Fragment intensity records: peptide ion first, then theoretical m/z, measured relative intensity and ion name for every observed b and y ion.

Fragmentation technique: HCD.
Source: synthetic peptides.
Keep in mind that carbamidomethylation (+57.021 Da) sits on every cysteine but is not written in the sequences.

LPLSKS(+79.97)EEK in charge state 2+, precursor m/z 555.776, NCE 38
147.11 629 y1
211.14 999 b2
276.16 480 y2
324.23 60 b3
405.20 200 y3
499.23 559 y8^2
539.36 120 b5
572.20 90 y4
787.32 300 y6
997.46 90 y8

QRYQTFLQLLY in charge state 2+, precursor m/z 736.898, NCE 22
182.08 30 y1
285.17 10 b2
295.17 160 y2
408.25 50 y3
469.25 30 b7^2
533.28 430 b8^2
536.31 50 y4
589.82 999 b9^2
646.36 430 b10^2
649.39 10 y5
677.34 20 b5
824.40 50 b6
937.49 100 b7
1065.55 170 b8
1178.63 230 b9
1291.72 20 b10

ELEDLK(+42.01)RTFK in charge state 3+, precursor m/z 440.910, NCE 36
147.11 879 y1
243.13 100 b2
276.17 250 y4^2
294.18 330 y2
361.22 480 y5^2
395.23 180 y3
417.76 999 y6^2
475.28 699 y7^2
539.80 450 y8^2
551.33 579 y4
721.44 889 y5
834.52 330 y6
949.55 260 y7
1078.59 30 y8

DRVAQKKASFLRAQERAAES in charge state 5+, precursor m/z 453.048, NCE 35
106.05 999 y1
272.14 188 b2
371.20 188 b3
413.75 306 b7^2
442.24 329 b4
449.27 176 b8^2
467.61 35 b12^3
479.25 35 y13^3
491.29 24 b13^3
492.78 47 b9^2
509.26 82 y9^2
533.97 24 b14^3
564.64 35 y15^3
565.80 294 y10^2
566.32 188 b10^2
570.30 270 b5
576.99 35 b15^3
607.33 24 y16^3
622.86 12 b11^2
639.33 82 y11^2
682.85 35 y12^2
698.39 259 b6
718.37 47 y13^2
782.42 59 y14^2

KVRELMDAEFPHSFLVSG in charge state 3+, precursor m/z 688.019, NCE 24
163.07 848 y2
262.14 93 y3
379.22 23 b6^2
436.74 58 b7^2
472.26 46 b8^2
536.78 70 b9^2
610.31 81 b10^2
727.37 46 b12^2
757.44 12 b6
770.88 46 b13^2
843.44 46 y8
844.42 151 b14^2
872.47 35 b7
900.96 825 b15^2
943.50 23 b8
950.49 999 b16^2
990.50 23 y9
1072.55 23 b9
1219.61 12 b10